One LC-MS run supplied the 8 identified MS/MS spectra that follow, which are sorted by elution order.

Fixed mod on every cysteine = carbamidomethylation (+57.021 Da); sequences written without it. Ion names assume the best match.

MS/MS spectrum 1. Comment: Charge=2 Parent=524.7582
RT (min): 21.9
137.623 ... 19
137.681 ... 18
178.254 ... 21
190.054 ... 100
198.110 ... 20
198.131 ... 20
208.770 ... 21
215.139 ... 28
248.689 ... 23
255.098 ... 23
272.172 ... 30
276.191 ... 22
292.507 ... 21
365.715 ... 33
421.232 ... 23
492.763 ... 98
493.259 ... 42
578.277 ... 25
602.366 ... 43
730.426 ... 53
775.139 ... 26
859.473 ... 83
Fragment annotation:
190.05,b1
492.76,prec-CH4SO²⁺
859.47,y8
730.43,y7
602.37,y5
365.72,y7²⁺
272.17,y2
421.23,y8-H2O²⁺
255.10,b2-CH4SO
Top candidate: (ac)-M(ox)EGATTKPR
Match confidence: very high
Error: -0.0 ppm | Explained intensity: 61% | Backbone bonds with an ion: 4 of 8 | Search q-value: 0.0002 | Protein match: Uncharacterized transporter slc-17.2 (C38C10.2, Q03567)

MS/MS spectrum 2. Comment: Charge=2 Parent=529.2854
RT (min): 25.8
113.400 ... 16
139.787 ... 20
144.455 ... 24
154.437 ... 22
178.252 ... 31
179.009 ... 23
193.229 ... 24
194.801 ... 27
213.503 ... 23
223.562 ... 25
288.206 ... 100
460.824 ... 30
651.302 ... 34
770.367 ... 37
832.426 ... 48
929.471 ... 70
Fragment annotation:
288.21,y2
929.47,y9
832.43,y8
770.37,b8
Top candidate: KPAATGEDIR
Match confidence: high
Error: -0.1 ppm | Explained intensity: 46% | Backbone bonds with an ion: 3 of 9 | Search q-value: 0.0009 | Protein match: Rieske domain-containing protein (CELE_F20D6.11, Q19655)

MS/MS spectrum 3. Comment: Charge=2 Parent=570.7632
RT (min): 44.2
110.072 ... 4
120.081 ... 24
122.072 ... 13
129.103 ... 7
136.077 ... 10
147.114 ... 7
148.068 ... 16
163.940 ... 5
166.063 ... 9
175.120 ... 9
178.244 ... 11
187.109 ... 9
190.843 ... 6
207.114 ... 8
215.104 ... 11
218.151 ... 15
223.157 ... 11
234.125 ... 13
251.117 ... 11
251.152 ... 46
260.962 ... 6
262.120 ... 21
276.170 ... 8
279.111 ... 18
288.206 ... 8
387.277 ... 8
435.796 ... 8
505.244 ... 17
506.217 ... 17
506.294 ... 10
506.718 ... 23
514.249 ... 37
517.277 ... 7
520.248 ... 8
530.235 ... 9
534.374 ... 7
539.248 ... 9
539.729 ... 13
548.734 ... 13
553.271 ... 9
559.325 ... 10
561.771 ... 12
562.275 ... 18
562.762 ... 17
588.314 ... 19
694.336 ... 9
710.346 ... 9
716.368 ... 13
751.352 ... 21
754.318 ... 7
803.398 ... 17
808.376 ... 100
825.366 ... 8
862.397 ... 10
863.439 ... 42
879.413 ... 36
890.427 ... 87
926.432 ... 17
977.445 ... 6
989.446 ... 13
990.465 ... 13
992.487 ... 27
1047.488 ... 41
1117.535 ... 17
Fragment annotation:
808.38,y7
879.41,y8
120.08,imm. F
262.12,b3
751.35,y6
234.13,a3
136.08,imm. Y
175.12,y1
694.34,y5
Top candidate: GGFAGGYNNQR
Match confidence: very high
Error: +0.9 ppm | Explained intensity: 23% | Backbone bonds with an ion: 5 of 10 | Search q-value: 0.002 | Protein match: Protein LSM14 homolog car-1 (car-1, Q9XW17)

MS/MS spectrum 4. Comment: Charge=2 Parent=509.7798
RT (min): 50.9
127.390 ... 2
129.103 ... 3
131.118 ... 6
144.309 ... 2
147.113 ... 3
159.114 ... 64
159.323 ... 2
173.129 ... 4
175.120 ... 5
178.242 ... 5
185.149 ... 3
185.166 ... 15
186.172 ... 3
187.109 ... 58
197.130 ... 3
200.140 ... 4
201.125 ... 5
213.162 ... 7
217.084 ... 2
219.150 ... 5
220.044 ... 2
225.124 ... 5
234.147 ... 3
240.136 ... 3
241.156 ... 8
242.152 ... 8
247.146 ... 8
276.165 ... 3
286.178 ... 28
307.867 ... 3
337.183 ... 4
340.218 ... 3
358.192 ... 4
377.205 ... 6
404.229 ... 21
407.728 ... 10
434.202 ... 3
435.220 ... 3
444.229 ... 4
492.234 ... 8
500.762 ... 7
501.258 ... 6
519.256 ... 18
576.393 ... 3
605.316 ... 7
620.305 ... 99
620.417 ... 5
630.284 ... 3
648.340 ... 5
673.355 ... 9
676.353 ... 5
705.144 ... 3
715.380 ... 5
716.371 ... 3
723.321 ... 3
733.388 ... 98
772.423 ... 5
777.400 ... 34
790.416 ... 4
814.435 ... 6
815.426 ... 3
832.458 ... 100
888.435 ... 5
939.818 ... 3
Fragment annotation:
832.46,y7
620.31,y5
733.39,y6
159.11,a2
187.11,b2
286.18,b3
404.23,y3
519.26,y4
185.17,int VL-CO
407.73,y7-H2O²⁺
213.16,int VL
715.38,y6-H2O
175.12,y1
358.19,y6-H2O²⁺
276.17,y2
186.17,int VL-CO 13C
815.43,y7-NH3
217.08,int TD
Top candidate: SVVLTDQTR
Match confidence: very high
Error: -0.4 ppm | Explained intensity: 70% | Backbone bonds with an ion: 7 of 8 | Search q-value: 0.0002 | Protein match: FACT complex subunit spt-16 (spt-16, Q9N5R9)

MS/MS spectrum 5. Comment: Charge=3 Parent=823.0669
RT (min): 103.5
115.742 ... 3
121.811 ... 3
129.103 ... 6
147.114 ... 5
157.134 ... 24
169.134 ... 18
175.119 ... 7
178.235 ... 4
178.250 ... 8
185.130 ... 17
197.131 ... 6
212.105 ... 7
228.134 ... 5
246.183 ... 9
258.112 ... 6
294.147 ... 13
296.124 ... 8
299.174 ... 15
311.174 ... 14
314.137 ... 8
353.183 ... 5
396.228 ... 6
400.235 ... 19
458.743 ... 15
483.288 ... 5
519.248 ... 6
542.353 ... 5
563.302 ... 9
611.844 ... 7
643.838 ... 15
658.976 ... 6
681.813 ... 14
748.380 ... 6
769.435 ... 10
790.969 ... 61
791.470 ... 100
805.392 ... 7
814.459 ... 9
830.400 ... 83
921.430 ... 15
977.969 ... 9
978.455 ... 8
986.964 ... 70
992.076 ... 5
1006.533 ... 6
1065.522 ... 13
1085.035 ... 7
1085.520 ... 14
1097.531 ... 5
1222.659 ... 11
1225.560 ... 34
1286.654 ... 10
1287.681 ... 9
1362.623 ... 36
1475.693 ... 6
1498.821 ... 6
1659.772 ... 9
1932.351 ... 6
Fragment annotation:
830.40,y14²⁺
986.96,y17²⁺
1362.62,y11
1225.56,y10
157.13,a2
400.24,y3
169.13,int PV-CO
185.13,b2
299.17,b3
681.81,y11²⁺
311.17,int NPV
1065.52,y9
563.30,y4
977.97,y17-H2O²⁺
1659.77,y14
314.14,int PTD
296.12,int PTD-H2O
978.46,y17-NH3²⁺
212.11,int NP
175.12,y1
1085.04,y19²⁺
197.13,int PV
396.23,b4
1475.69,y12
228.13,int IN
Top candidate: AINPVPTDPSIHCGSVCVYPQR
Match confidence: very high
Error: +0.2 ppm | Explained intensity: 53% | Backbone bonds with an ion: 12 of 21 | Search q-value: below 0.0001 | Protein match: Putative deoxyribose-phosphate aldolase (F09E5.3, Q19264)

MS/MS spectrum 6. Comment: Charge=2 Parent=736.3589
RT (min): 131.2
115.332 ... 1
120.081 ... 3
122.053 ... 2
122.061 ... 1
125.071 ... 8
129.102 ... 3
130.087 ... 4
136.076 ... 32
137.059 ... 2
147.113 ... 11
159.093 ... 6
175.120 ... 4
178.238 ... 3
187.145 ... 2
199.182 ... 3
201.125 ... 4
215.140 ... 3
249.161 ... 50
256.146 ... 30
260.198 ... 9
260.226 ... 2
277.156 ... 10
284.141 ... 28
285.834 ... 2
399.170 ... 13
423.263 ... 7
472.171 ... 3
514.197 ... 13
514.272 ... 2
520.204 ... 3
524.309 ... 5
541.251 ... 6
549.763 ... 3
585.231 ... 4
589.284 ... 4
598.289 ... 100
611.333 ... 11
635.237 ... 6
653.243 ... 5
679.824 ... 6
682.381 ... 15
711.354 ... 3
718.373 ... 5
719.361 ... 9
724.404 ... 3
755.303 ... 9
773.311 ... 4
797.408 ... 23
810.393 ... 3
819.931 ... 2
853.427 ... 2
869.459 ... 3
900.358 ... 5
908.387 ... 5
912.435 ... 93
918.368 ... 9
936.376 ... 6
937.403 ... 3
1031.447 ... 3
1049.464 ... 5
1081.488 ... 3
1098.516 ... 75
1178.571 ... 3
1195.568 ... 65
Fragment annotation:
598.29,y10²⁺
912.44,y8
1098.52,y9
1195.57,y10
249.16,a2
136.08,imm. Y
256.15,int PW-CO
284.14,int PW
797.41,y7
682.38,y6
514.20,int PWDD
399.17,int PWD
147.11,y1
277.16,b2
260.20,y2
423.26,y3
159.09,imm. W
541.25,y9-NH3²⁺
679.82,y11²⁺
1049.46,b9
524.31,y4
585.23,int PWDDA
589.28,y10-H2O²⁺
130.09,y1-NH3
129.10,y1-H2O
549.76,y9²⁺
1031.45,b9-H2O
1081.49,y9-NH3
Top candidate: LYPWDDASTYIK
Match confidence: very high
Error: +0.1 ppm | Explained intensity: 81% | Backbone bonds with an ion: 10 of 11 | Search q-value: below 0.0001 | Protein match: Cytoplasmic aconitate hydratase (aco-1, Q23500)

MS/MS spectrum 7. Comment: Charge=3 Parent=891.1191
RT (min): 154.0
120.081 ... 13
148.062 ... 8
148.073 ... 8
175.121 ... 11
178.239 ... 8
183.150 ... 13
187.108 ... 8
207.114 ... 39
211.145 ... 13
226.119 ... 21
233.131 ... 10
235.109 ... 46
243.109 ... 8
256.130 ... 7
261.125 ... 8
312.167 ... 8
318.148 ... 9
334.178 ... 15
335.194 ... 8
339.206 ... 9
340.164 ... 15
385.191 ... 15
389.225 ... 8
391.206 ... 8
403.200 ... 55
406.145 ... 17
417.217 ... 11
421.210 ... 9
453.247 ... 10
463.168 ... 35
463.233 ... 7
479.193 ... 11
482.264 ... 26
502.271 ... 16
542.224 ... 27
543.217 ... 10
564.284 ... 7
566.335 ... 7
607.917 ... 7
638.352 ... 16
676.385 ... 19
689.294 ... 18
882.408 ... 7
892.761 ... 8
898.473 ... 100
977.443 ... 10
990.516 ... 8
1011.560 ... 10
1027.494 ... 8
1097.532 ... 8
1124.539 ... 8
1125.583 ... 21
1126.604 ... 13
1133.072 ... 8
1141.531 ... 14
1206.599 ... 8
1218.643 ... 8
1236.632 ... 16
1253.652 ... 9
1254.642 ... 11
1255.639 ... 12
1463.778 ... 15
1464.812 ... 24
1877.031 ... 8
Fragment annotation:
898.47,y8
403.20,b4-H2O
235.11,b2
207.11,a2
542.22,int PQNSD
482.26,y4
226.12,int PQ
689.29,int PQNSDF
502.27,b5-H2O
638.35,y6
1236.63,y11-NH3
340.16,int PQN
334.18,b3
183.15,int PI-CO
120.08,imm. F
211.15,int PI
417.22,int PYGV
233.13,int PY-CO
1011.56,y9
453.25,int PIQN
1253.65,y11
339.21,int PIQ
318.15,int PYG
421.21,b4
187.11,int VS
261.13,int PY
335.19,y3
243.11,int QN
566.34,int PIQNL
564.28,int PYGVF
Top candidate: SFVSVPQNSDFPIQNLPYGVFSTK
Match confidence: high
Error: +0.9 ppm | Explained intensity: 60% | Backbone bonds with an ion: 9 of 23 | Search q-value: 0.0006 | Protein match: Fumarylacetoacetase (fah-1, Q94272)

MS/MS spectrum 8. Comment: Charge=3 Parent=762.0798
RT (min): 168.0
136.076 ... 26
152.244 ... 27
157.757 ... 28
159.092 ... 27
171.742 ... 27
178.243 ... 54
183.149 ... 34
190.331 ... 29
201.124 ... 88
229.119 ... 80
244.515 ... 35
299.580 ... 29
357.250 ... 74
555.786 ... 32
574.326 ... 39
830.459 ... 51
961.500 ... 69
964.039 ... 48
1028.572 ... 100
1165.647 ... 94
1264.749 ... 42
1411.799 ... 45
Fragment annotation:
1028.57,y19²⁺
1165.65,y11
201.12,a2
229.12,b2
357.25,y3
830.46,y15²⁺
964.04,y18²⁺
1411.80,y13
574.33,y11-H2O²⁺
Top candidate: VEEGPITFFVHSIEGIATPLK
Match confidence: high
Error: +1.1 ppm | Explained intensity: 57% | Backbone bonds with an ion: 6 of 20 | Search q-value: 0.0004 | Protein match: Fatty acid synthase (fasn-1, P91871)

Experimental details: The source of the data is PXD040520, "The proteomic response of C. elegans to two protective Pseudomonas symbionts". Sample from Caenorhabditis elegans. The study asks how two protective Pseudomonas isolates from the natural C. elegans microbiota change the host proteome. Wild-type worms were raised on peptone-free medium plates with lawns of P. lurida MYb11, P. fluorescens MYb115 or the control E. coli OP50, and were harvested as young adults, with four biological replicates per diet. Conditions of this sample: material: whole body; genotype: wild type; treatment: Pseudomonas lurida MYb11; time: 12 h post L4 (young adult); medium: peptone-free medium plates. Protease used: trypsin. Run on Orbitrap Fusion Lumos, fragmented with HCD.